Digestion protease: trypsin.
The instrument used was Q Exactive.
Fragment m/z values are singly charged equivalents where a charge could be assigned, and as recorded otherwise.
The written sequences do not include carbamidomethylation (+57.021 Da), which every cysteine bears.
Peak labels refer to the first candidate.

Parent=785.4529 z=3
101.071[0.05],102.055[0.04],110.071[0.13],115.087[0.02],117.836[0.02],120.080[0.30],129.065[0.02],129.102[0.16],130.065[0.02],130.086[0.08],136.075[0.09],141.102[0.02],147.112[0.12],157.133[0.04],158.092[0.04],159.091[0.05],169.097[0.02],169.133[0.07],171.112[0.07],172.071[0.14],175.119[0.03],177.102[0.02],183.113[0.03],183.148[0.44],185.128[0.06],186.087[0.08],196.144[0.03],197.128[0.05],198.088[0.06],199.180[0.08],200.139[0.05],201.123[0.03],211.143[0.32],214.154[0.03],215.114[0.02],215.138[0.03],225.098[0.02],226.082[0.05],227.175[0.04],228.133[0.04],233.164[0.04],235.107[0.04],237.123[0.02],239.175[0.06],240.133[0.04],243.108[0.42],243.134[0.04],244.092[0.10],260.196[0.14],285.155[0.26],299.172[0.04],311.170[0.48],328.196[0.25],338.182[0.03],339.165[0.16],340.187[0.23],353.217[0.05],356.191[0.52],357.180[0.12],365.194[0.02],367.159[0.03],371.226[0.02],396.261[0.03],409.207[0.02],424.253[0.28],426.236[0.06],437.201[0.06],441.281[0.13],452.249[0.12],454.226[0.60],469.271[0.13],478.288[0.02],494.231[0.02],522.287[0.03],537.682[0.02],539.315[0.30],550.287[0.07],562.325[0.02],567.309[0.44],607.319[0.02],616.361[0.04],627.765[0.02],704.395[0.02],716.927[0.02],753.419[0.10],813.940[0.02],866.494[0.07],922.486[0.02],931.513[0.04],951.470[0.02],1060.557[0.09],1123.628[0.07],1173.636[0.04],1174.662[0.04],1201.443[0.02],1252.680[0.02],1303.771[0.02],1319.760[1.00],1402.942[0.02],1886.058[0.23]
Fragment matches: y1+ +K (147.112); y2+ +L (260.196); y5+ +NIE (616.361); y6+ +H (753.419); y7+ +I (866.494); y10+ +GTV (1123.628); y10++ (562.325); y12+ +PV (1319.760); y13++ +I (716.927); y17+ (1886.058); b2+ +IG (171.112); b3+ +N (285.155); b4+ +A (356.191); b5+ +L (469.271); b9+ (922.486); y1-H2O+ (129.102); y1-NH3+ (130.086); y3-H2O+ (371.226); b4-H2O+ (338.182); b4-NH3+ (339.165); b5-NH3+ (452.249); a4+ (328.196); a5+ (441.281); internal-GNA (243.108); internal-NAL (299.172); internal-PLE (340.187); internal-IHN (365.194); internal-NIPV (424.253); internal-PLEN (454.226); internal-HNIE (494.231); internal-PLENI (567.309); Imm-E (102.055); Imm-H (110.071)
Possible identities:
1. IGNALPLENIPVGTVIHNIELK | 99%
Mods: none
Elemental formula: C107H180N28O31
Calculated monoisotopic mass: 2353.3369 Da
Matched intensity: 58%
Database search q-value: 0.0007